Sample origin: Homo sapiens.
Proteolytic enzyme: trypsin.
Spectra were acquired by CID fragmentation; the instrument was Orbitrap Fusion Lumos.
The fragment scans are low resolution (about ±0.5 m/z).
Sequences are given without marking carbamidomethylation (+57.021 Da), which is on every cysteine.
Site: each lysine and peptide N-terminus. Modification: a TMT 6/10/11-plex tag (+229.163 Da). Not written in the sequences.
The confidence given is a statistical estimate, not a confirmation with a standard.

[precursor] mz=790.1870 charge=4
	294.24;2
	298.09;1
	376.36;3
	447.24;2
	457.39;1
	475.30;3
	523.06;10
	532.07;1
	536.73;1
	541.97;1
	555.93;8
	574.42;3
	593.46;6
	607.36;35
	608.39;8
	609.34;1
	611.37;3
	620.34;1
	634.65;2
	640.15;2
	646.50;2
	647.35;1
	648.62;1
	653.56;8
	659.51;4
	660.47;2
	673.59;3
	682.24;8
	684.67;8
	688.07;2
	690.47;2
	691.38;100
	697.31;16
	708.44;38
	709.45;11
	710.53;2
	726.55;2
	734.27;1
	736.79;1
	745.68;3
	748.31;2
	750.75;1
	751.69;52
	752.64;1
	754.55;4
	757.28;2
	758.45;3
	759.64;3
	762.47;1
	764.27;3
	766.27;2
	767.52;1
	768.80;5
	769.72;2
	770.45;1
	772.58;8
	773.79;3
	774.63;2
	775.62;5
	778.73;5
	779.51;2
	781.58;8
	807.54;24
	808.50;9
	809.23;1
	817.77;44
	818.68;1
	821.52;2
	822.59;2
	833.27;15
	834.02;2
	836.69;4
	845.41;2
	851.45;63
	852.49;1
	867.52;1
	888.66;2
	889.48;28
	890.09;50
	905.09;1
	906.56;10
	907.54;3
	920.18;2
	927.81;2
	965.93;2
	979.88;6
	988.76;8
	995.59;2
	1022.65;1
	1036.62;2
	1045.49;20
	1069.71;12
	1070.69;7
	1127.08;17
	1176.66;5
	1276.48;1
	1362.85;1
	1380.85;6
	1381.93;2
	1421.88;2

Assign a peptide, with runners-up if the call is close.
#1 RPPPAPAQPPEPEALPTIYVVTPTYAR - 0.99

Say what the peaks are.
691.38 [y6-NH3 or y12++], 708.44 [y6], 607.36 [y5], 889.48 [b15++ or y8-NH3], 807.54 [y7], 1045.49 [b18++], 1127.08 [b19++], 833.27 [b14++], 1069.71 [y9], 709.45 [y6 13C], 906.56 [y8], 523.06 [b8++], 808.50 [y7 13C], 608.39 [y5 13C], 684.67 [b11++], 988.76 [b17++], 1070.69 [y9 13C], 1380.85 [y12], 659.51 [b4-H2O], 907.54 [y8 13C], 1381.93 [y12 13C], 660.47 [b4-H2O 13C]

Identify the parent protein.
Galactosylgalactosylxylosylprotein 3-beta-glucuronosyltransferase 3 (B3GAT3, O94766), residues 60 to 86.

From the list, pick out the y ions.
y5, y6, y7, y8, y9 and y12.

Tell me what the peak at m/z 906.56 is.
mz=906.56; ion=y8; description=the last 8 residues (VVTPTYAR), charge 1+

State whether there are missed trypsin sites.
It has none.